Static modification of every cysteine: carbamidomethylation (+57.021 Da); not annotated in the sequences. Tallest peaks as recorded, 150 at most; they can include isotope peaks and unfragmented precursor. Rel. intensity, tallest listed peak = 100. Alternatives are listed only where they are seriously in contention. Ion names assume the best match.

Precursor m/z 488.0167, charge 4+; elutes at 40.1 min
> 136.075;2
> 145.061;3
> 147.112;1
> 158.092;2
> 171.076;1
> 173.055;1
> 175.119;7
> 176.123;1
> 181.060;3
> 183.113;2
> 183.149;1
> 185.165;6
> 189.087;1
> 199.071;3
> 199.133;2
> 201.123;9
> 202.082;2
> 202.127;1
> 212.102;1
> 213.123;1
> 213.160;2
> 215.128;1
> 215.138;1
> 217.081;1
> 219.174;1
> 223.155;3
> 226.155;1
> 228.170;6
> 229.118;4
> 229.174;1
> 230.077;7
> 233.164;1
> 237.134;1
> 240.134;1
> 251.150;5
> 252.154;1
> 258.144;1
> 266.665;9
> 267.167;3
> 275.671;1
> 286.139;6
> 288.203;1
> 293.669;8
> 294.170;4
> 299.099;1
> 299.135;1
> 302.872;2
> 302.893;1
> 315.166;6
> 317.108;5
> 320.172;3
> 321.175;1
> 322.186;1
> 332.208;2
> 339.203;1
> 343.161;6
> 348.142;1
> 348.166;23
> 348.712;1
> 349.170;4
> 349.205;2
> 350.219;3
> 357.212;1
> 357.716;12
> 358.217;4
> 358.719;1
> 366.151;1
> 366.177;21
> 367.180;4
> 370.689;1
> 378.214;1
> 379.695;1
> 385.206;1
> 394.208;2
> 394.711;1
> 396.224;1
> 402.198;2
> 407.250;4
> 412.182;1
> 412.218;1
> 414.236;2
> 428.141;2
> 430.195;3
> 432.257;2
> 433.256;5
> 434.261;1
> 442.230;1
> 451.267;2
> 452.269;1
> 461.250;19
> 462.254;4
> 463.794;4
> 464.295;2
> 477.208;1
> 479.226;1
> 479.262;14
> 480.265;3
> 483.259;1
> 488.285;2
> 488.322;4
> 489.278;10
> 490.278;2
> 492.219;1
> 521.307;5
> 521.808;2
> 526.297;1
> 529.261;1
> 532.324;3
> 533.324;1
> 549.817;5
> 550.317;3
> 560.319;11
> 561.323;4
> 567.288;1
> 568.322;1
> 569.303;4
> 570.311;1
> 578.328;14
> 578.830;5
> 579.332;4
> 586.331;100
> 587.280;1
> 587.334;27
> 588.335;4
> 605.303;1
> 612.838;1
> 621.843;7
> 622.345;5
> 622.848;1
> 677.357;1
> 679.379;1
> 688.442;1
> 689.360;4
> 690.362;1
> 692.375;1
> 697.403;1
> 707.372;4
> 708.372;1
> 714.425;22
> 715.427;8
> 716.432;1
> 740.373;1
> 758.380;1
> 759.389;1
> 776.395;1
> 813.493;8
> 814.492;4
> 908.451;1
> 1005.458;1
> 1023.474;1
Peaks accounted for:
y1+ +R	175.119
y8++	521.307
y9++ +N	578.328
y10++ +S	621.843
b5+	560.319
b6+ +F	707.372
b8+ +SN	908.451
y1-NH3+	158.092
y10-H2O++	612.838
b6-H2O+	689.360
b7-H2O+	776.395
a5+	532.324
y1+ isotope	176.123
y8++ isotope	521.808
a5+ isotope	533.324
b5+ isotope	561.323
y9++ isotope	578.830
y9++ 2nd isotope	579.332
y10++ isotope	622.345
y10++ 2nd isotope	622.848
b6-H2O+ isotope	690.362
b6+ isotope	708.372
Peptide: M(diox)IILGFSNPINWVRTR
Reliability: very weak

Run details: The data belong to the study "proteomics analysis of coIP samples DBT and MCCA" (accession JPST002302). Sample species: Mus musculus. Sample conditions: treatment: IgG control pull-down. The sample was digested using trypsin. Mass spectrometer Q Exactive, fragmentation HCD.